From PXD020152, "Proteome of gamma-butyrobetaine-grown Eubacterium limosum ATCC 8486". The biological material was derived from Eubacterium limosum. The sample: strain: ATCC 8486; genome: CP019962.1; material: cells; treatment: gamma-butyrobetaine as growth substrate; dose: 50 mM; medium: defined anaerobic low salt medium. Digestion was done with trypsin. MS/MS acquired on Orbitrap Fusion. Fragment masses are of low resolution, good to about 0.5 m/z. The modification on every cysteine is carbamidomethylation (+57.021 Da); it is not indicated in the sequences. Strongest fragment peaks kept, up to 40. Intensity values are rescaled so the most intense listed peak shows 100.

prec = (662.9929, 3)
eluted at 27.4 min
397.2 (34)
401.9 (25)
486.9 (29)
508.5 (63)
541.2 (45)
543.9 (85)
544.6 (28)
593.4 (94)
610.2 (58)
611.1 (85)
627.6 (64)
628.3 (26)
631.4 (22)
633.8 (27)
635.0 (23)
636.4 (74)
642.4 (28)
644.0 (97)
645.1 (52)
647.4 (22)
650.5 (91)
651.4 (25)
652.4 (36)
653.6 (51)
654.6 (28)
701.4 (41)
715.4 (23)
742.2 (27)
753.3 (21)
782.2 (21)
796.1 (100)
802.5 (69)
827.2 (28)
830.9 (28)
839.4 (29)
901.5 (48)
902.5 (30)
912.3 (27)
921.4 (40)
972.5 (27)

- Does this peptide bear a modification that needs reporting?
  No, none to report.

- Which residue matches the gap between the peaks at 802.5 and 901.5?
  A gap of 99.0 fits valine (V), residue mass 99.1.

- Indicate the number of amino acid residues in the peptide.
  18 residues long.

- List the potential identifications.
  KGTCNVELIAVTCGSSYK (prob. 99%)

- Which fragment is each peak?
  796.1  b15^2+
644.0  b12^2+
593.4  b11^2+
802.5  y7
508.5  b9^2+
901.5  y8
541.2  y5
701.4  y6
397.2  y3
486.9  y9^2+
839.4  b16^2+
642.4  b6-H2O
972.5  y9
401.9  y7^2+

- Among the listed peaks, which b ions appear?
  b9, b11, b12, b15 and b16.